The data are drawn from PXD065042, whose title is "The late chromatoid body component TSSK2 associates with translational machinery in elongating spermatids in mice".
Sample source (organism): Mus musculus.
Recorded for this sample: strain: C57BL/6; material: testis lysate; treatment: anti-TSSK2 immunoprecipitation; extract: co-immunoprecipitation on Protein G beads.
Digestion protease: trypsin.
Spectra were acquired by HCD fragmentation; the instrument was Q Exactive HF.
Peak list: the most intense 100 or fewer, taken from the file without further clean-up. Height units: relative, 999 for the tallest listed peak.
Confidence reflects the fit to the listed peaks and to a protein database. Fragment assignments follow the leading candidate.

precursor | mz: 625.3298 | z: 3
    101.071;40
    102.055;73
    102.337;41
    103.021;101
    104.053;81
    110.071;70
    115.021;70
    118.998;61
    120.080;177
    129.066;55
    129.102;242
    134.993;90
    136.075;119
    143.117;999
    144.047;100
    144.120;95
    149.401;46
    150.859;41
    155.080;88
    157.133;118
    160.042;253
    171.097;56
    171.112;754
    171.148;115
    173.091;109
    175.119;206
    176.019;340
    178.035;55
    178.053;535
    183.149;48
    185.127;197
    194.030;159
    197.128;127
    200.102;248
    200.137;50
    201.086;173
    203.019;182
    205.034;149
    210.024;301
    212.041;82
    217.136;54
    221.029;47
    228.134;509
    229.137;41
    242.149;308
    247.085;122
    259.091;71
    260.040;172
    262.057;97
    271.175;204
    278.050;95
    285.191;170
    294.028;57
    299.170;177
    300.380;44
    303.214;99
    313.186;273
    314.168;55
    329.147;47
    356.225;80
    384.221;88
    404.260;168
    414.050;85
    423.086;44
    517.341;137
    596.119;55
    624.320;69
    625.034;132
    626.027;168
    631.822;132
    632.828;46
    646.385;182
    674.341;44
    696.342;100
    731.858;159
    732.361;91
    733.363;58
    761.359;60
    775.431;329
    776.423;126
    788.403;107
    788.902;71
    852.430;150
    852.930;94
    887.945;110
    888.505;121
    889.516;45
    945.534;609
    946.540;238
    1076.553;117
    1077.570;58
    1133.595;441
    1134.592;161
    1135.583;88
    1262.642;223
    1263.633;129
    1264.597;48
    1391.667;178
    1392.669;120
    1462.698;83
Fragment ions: [(175.12, "y1 +R"), (303.21, "y2 +K"), (404.26, "y3 +T"), (517.34, "y4 +I"), (646.39, "y5 +E"), (775.43, "y6 +E"), (888.51, "y7 +L"), (945.53, "y8 +G"), (1133.60, "y10 +GM"), (1262.64, "y11 +E"), (631.82, "y11++"), (1391.67, "y12 +E"), (696.34, "y12++"), (1462.70, "y13 +A"), (731.86, "y13++"), (788.40, "y14++ +L"), (852.43, "y16++ +GA"), (887.95, "y17++ +A"), (171.11, "b2 +VA"), (228.13, "b3 +G"), (299.17, "b4 +A"), (143.12, "a2"), (200.14, "a3"), (271.18, "a4"), (101.07, "int(AG-CO)"), (129.07, "int(AG)"), (157.13, "int(AL-CO)"), (173.09, "int(AE-CO)"), (185.13, "int(AL)"), (200.10, "int(AGA)"), (201.09, "int(AE)"), (242.15, "int(GAL)"), (259.09, "int(EE)"), (313.19, "int(AGAL)"), (314.17, "int(LAE)"), (102.06, "immonium E"), (104.05, "immonium M"), (144.12, "a2 isotope"), (229.14, "b3 isotope"), (732.36, "y13++ isotope"), (788.90, "y14++ isotope"), (852.93, "y16++ isotope"), (889.52, "y7 isotope"), (946.54, "y8 isotope"), (1134.59, "y10 isotope"), (1392.67, "y12 isotope")]
Matches:
#1 VAGALAEEGMGLEEITKR (very strong)
PTMs: none; Chemical formula: C79H136N22O28S; Calculated mass: 1872.9615 Da; Share of listed intensity explained: 60%; Cleavages seen: 16 of 17; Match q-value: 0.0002; Source protein: Triokinase/FMN cyclase (Tkfc, Q8VC30); Location: 163-180; Species: Mus musculus; Precursor neutral mass: 1872.968 Da; Residues the ladder does not order: G9-M10